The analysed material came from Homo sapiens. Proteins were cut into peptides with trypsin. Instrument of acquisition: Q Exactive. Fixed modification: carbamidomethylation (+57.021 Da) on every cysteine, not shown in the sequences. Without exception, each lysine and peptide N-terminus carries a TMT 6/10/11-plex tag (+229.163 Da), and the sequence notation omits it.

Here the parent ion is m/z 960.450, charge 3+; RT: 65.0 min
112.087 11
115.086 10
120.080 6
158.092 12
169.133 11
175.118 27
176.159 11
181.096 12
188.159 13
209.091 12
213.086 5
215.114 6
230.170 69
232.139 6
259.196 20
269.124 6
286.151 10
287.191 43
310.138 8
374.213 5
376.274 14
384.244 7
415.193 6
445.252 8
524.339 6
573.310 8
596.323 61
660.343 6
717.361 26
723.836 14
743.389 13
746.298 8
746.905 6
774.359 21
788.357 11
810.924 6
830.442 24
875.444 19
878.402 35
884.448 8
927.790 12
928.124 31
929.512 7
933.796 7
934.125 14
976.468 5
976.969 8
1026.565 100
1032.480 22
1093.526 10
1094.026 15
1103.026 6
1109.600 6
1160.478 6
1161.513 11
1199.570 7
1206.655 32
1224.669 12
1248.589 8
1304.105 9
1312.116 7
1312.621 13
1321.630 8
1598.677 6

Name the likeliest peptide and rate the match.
{"GPPDFSSDEEREPT[Phospho]PVLGSGAAAAGR": "99%"}

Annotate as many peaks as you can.
Imm-R-NH3 112.09
Imm-F 120.08
y(1)-NH3+ 158.09
y(1)+ 175.12
internal-PD 213.09
y(2)-NH3+ 215.11
tag ion 230.17
y(2)+ 232.14
a(1)+ 259.20
y(3)-NH3+ 286.15
b(1)+ 287.19
internal-PPD 310.14
y(4)+ 374.21
b(2)+ 384.24
internal-EER 415.19
y(5)+ 445.25
y(7)+ 573.31
b(4)+ 596.32
y(8)+ 660.34
y(9)+ 717.36
b(11)++ 723.84
b(5)+ 743.39
b(12)++ 788.36
y(17)-H3PO4++ 810.92
y(10)+ 830.44
y(18)-H3PO4++ 875.44
b(14)-H3PO4++ 878.40
parent-H3PO4+++ 927.79
parent-H3PO4+++ isotope 928.12
y(11)+ 929.51
b(16)-H3PO4++ 976.47
b(16)-H3PO4++ isotope 976.97
y(12)+ 1026.57
b(8)+ 1032.48
y(22)-H3PO4++ 1093.53
y(22)-H3PO4++ isotope 1094.03
y(13)-H3PO4+ 1109.60
b(9)+ 1161.51
y(24)-H3PO4++ 1199.57
y(14)-H3PO4+ 1206.66

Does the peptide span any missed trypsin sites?
1, namely after R11.